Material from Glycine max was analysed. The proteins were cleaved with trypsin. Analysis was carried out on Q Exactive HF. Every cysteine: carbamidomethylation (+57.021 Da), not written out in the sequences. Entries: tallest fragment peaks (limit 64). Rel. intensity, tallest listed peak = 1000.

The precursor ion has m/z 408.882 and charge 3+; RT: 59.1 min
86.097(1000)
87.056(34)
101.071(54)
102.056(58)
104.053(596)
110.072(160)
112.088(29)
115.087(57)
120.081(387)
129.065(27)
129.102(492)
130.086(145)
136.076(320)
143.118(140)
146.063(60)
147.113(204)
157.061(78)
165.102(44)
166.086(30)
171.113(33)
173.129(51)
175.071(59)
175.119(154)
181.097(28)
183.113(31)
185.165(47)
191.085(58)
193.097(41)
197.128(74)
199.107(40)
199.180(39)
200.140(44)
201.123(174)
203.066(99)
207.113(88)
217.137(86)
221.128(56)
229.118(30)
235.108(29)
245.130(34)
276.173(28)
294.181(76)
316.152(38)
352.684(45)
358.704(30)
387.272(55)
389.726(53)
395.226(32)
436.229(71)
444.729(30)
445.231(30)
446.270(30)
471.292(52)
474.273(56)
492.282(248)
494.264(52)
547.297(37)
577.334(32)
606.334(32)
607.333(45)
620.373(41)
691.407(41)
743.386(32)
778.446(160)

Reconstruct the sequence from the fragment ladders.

Precursor m/z 408.882, charge 3+, neutral mass 1223.624 Da.

Take water plus a proton (19.018) as the start and read the y series from the C-terminus:
y1 147.113: +128.095 = K
y2 294.181: +147.068 = F
y3 395.226: +101.045 = T
y4 492.282: +97.056 = P
y5 620.373: +128.091 = K
y6 691.407: +71.034 = A
y7 778.446: +87.039 = S
MH+ - last y ion: 446.19 = a gap, left open

Sequence with mass gaps: {446.19}SAKPTFK.

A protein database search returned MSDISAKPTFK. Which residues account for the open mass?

MSDI weighs 446.184, for the gap of 446.19.
Its calculated mass is 1223.622 Da, and the precursor gives 1223.624.

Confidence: 99%
Fragment annotation: 147.113 is y1 +K, 294.181 is y2 +F, 395.226 is y3 +T, 492.282 is y4 +P, 620.373 is y5 +K, 691.407 is y6 +A, 778.446 is y7 +S, 389.726 is y7(2+), 446.270 is y8(2+) +I, 547.297 is y10(2+) +SD, 129.102 is y1-H2O, 130.086 is y1-NH3, 276.173 is y2-H2O, 474.273 is y4-H2O, 191.085 is a2, 171.113 is int PT-CO, 173.129 is int IS-CO, 175.071 is int SD-CO, 181.097 is int PT-H2O, 183.113 is int IS-H2O, 199.107 is int PT, 200.140 is int AK, 201.123 is int IS, 203.066 is int SD, 229.118 is int DI, 316.152 is int SDI, 86.097 is L/I immonium, 104.053 is M immonium, 120.081 is F immonium